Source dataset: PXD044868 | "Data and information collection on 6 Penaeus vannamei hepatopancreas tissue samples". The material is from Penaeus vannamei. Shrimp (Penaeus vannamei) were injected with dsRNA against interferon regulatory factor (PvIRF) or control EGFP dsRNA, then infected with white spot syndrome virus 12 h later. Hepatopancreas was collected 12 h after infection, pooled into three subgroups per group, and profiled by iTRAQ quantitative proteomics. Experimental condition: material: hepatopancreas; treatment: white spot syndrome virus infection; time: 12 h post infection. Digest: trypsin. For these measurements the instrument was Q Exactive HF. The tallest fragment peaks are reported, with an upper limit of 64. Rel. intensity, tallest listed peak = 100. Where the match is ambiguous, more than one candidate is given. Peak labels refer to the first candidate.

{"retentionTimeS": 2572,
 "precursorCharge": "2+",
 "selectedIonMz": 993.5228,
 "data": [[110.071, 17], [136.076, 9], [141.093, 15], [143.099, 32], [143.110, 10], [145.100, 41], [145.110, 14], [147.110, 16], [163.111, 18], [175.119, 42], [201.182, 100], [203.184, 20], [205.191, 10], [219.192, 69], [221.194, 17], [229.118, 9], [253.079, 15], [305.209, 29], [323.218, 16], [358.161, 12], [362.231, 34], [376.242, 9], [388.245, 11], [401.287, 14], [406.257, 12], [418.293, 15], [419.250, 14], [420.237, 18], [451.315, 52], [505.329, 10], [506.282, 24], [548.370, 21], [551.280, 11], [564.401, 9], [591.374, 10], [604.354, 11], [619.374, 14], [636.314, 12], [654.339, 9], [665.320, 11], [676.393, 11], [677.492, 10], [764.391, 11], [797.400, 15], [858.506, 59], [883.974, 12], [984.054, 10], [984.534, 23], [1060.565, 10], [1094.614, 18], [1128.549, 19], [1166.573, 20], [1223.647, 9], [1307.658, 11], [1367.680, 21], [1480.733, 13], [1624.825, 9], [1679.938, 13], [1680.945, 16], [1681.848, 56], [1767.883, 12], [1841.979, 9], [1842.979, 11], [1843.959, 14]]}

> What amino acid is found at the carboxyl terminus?
It is arginine (R).

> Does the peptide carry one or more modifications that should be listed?
Yes, this peptide carries an iTRAQ 8-plex tag on the N-terminus.

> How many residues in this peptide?
17 residues long.

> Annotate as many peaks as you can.
immonium Y = 136.076; y1 = 175.119; b1 = 362.231; y3 = 401.287; b3 = 506.282; a4 = 591.374; b4 = 619.374; b5 = 676.393; y8 = 858.506; y10 = 1060.565; b9 = 1128.549; y13 = 1367.680; y16 = 1624.825

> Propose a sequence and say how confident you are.
  [iTRAQ8plex]-GGSLGSYSDSAGIEIIR, near certain

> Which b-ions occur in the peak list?
b1, b3, b4, b5 and b9.